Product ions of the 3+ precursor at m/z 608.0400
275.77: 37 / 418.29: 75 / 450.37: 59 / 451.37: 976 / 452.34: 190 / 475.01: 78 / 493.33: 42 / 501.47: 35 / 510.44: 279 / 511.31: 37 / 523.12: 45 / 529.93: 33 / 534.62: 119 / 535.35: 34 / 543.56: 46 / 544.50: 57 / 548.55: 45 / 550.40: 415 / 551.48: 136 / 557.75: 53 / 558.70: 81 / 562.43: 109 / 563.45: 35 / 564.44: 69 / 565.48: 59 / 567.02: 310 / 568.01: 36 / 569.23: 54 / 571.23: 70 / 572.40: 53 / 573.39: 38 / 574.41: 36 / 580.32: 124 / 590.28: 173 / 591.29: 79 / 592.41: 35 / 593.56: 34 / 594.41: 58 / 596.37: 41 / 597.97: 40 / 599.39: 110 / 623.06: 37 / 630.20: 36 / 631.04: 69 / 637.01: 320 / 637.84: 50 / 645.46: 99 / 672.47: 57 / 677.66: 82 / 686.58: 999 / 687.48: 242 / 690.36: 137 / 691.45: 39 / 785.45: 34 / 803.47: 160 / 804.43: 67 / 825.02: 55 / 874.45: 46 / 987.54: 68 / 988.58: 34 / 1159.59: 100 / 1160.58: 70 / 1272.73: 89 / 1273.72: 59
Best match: LTSFIGAIAIGDLVK[TMTpro]
Assignment confidence: confident, 99%
Other candidates: none found
Modified residues: a TMTpro tag on K15
Formula: C79[13C]7H145N17[15N]2O23
Protein: T-complex protein 1 subunit beta (CCT2, P78371)
Location: 26-40
Measured neutral mass: 1821.098 Da
Labelled peaks: 451.37 y1+, 550.40 y2+, 275.77 y2++, 418.29 y5++, 510.44 y7++, 567.02 y8++, 631.04 y10++, 562.43 b5+, 690.36 b7+, 803.47 b8+, 874.45 b9+, 987.54 b10+, 1159.59 b12+, 580.32 b12++, 1272.73 b13+, 637.01 b13++, 686.58 b14++, 645.46 y3-H2O+, 785.45 b8-H2O+, 677.66 b14-H2O++, 452.34 y1+ isotope, 551.48 y2+ isotope, 563.45 b5+ isotope, 691.45 b7+ isotope, 988.58 b10+ isotope, 1160.58 b12+ isotope, 1273.72 b13+ isotope

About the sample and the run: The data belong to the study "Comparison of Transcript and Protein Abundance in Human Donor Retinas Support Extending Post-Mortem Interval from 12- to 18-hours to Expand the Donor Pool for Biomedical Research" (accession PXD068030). This sample is of Homo sapiens origin. Conditions of this sample: material: retina (macular punch inferior to fovea); mixed in multiplex: post-mortem interval 12 h and 18 h, 7 donors; fraction: high pH fraction 32% acetonitrile. Protein cleavage by trypsin. Spectra from Orbitrap Eclipse, fragmentation method CID. Fragment m/z values are accurate only to about 0.5.